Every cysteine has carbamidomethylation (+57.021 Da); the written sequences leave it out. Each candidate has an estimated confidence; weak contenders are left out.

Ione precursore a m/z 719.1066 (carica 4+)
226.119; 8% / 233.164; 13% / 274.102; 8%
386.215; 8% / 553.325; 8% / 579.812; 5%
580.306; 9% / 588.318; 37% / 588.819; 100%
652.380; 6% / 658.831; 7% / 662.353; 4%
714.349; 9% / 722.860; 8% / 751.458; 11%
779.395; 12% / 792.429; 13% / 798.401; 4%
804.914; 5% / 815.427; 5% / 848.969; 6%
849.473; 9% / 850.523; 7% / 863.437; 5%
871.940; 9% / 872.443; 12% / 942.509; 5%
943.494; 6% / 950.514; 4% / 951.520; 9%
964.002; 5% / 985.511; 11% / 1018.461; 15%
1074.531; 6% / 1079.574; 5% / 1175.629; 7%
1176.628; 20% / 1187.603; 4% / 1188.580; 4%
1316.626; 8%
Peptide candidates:
1) LNDFRDEQIGQLQELMQEATKPNR | 90%
Chemical formula: C121H197N37O42S | Calculated monoisotopic mass: 2872.4138 Da | Mass error: -5.7 ppm | Explained intensity: 28% | Cleavages seen: 11 of 23 | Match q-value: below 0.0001 | Neutral mass: 2872.397 Da | Residues whose order the peaks leave open: L1-Q8, E18-K21, P22-R24
Fragment ions: y3 +PNR (386.215), y7 (815.427), y8 +Q (943.494), y9 +M (1074.531), y10 +L (1187.603), y11++ +E (658.831), y12++ +Q (722.860), y15++ +GQL (871.940), b8 (1018.461), b10 +IG (1188.580), b11 +Q (1316.626), b13++ +LQ (779.395), y7-NH3 (798.401), y12-NH3++ (714.349), y15-NH3++ (863.437), y15++ isotope (872.443)

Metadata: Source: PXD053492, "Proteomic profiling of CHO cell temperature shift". Sample organism: Cricetulus griseus. The sample: strain: CHO-K1 (monoclonal antibody producing); material: cells; medium: SFM-II; treatment: 37 °C (no shift). Protein cleavage by trypsin. MS2 spectra: HCD, acquired on Orbitrap Eclipse.